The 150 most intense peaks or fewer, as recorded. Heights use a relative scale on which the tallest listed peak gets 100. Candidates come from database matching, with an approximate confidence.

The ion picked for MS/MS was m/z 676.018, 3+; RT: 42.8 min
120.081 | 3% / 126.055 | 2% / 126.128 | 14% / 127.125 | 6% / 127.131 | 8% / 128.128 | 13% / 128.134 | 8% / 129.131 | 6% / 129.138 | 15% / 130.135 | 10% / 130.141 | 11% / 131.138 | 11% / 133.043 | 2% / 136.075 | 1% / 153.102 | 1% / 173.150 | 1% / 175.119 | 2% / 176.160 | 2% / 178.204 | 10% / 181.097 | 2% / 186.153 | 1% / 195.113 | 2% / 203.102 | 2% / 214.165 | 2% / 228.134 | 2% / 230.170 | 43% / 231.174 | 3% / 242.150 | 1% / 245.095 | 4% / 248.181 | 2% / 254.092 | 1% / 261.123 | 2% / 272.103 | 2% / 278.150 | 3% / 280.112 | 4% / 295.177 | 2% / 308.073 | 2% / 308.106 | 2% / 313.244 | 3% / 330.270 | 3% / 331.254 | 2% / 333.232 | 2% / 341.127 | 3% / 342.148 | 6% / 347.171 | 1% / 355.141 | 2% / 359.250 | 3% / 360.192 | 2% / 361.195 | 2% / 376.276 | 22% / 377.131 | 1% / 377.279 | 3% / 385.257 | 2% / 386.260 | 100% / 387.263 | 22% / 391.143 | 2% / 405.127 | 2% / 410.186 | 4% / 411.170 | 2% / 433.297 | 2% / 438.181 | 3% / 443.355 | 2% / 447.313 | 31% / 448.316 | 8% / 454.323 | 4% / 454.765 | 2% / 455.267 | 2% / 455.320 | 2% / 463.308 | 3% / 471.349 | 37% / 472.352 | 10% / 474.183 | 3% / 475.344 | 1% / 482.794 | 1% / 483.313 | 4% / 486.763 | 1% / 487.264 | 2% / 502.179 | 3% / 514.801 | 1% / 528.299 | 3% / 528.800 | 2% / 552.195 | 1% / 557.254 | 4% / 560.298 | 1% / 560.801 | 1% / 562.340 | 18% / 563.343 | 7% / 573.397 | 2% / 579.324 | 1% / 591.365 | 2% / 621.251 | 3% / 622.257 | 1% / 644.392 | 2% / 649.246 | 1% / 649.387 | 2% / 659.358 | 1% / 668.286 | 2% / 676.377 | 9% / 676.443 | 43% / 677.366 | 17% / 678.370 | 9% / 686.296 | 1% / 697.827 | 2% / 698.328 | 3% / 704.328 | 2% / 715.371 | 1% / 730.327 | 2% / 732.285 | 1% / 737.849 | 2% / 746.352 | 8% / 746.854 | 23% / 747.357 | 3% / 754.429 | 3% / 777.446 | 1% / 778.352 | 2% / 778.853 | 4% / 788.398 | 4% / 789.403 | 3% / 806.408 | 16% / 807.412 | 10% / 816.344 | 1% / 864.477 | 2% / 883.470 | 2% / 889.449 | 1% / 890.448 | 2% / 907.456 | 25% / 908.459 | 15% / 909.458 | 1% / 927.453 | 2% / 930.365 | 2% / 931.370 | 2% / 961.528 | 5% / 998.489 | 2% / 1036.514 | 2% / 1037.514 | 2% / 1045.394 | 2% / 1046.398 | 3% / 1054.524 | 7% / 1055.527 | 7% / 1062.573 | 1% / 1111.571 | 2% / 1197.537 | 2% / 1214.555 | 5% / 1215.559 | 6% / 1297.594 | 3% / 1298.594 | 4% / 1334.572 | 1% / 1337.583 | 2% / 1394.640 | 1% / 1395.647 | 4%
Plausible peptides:
1. IK[TMT6plex]PPM[Oxidation]C[Carbamidomethyl]FTEDDAK[TMT6plex] (highly likely)
Chemical formula: C83[13C]8H146N18[15N]2O27S2
Calculated monoisotopic mass: 2025.0317 Da
Explained intensity: 52%
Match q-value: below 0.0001
Protein match: Ethanolamine-phosphate phospho-lyase (Etnppl, Q8BWU8)
Precursor neutral mass: 2025.032 Da
Marked peaks:
* 376.276 = y1
* 447.313 = y2
* 562.340 = y3
* 806.408 = y5
* 907.456 = y6
* 1054.524 = y7
* 1214.555 = y8
* 778.352 = y11 2+
* 471.349 = b2
* 333.232 = b4 2+
* 486.763 = b6 2+
* 560.298 = b7 2+
* 359.250 = y1-NH3
* 659.358 = y4-H2O
* 788.398 = y5-H2O
* 889.449 = y6-H2O
* 1036.514 = y7-H2O
* 1197.537 = y8-NH3
* 1297.594 = y9-CH4SO
* 1394.640 = y10-CH4SO
* 746.352 = y11-CH4SO 2+
* 454.323 = b2-NH3
* 443.355 = a2
* 342.148 = int. PPM[Oxidation]
* 405.127 = int. PM[Oxidation]C[Carbamidomethyl]
* 502.179 = int. PPM[Oxidation]C[Carbamidomethyl]
* 552.195 = int. PM[Oxidation]C[Carbamidomethyl]F
* 649.246 = int. PPM[Oxidation]C[Carbamidomethyl]F
* 120.081 = imm F
* 133.043 = imm C(cam)
* 230.170 = tag ion
* 126.128 = tag reporter
* 127.125 = tag reporter
* 127.131 = tag reporter
* 128.128 = tag reporter
* 128.134 = tag reporter
* 129.131 = tag reporter
* 129.138 = tag reporter
* 130.135 = tag reporter
* 130.141 = tag reporter
* 131.138 = tag reporter
* 231.174 = tag ion isotope
* 377.279 = y1 isotope
* 448.316 = y2 isotope
* 472.352 = b2 isotope
* 487.264 = b6 2+ isotope
* 560.801 = b7 2+ isotope
* 563.343 = y3 isotope
* 778.853 = y11 2+ isotope
* 789.403 = y5-H2O isotope
* 807.412 = y5 isotope
* 908.459 = y6 isotope
* 909.458 = y6 2nd isotope
* 1037.514 = y7-H2O isotope
* 1055.527 = y7 isotope
* 1215.559 = y8 isotope
* 1298.594 = y9-CH4SO isotope

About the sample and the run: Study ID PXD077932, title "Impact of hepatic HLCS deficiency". Origin (species): Mus musculus. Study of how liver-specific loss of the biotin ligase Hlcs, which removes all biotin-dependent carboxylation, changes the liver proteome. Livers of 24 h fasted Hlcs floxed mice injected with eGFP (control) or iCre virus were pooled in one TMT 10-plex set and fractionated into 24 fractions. The sample: run type: fraction series; material: liver; genotype: Hlcs floxed; time: 24 h fasted; tmt mix: eGFP-injected control and iCre-injected Hlcs liver knockout; fraction: 13. Cleaved with trypsin. Measured on Orbitrap Fusion Lumos (HCD).